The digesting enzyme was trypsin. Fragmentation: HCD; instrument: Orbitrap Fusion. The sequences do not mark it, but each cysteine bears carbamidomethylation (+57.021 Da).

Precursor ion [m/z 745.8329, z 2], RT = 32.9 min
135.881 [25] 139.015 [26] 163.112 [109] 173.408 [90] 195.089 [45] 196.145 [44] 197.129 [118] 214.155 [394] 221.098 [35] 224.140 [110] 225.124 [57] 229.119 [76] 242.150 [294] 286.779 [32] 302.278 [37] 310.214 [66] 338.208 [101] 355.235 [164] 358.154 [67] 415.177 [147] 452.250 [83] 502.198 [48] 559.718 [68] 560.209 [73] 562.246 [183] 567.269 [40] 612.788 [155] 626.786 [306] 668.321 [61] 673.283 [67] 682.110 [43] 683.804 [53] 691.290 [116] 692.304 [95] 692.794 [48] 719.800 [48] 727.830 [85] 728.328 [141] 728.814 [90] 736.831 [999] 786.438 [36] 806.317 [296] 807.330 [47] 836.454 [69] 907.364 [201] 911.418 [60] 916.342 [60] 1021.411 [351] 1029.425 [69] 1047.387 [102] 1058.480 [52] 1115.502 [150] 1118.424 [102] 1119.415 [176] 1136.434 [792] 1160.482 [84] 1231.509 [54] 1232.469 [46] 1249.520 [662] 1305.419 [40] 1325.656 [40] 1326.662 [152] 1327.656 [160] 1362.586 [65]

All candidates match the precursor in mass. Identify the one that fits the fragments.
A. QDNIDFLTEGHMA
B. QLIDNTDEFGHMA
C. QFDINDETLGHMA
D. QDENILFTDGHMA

Choice B (QLIDNTDEFGHMA). Matched ions (b and y): 5 for A, 12 for B, 4 for C and 4 for D.

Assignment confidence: confident
Marked peaks: [(195.089, "internal GH"), (214.155, "a2"), (221.098, "y2"), (224.140, "b2-H2O"), (225.124, "b2-NH3"), (229.119, "internal ID"), (242.150, "b2"), (338.208, "b3-NH3"), (355.235, "b3"), (358.154, "y3"), (415.177, "y4"), (452.250, "b4-H2O"), (502.198, "y9-H2O 2+"), (559.718, "y10-H2O 2+"), (560.209, "y10-NH3 2+"), (562.246, "y5"), (626.786, "b11-H2O 2+"), (668.321, "b6-NH3"), (673.283, "y6-H2O"), (691.290, "y6"), (692.304, "b12-H2O 2+"), (692.794, "b12-NH3 2+"), (736.831, "precursor-H2O 2+"), (806.317, "y7"), (907.364, "y8"), (911.418, "b8-H2O"), (1021.411, "y9"), (1058.480, "b9-H2O"), (1115.502, "b10-H2O"), (1118.424, "y10-H2O"), (1119.415, "y10-NH3"), (1136.434, "y10"), (1231.509, "y11-H2O"), (1249.520, "y11")]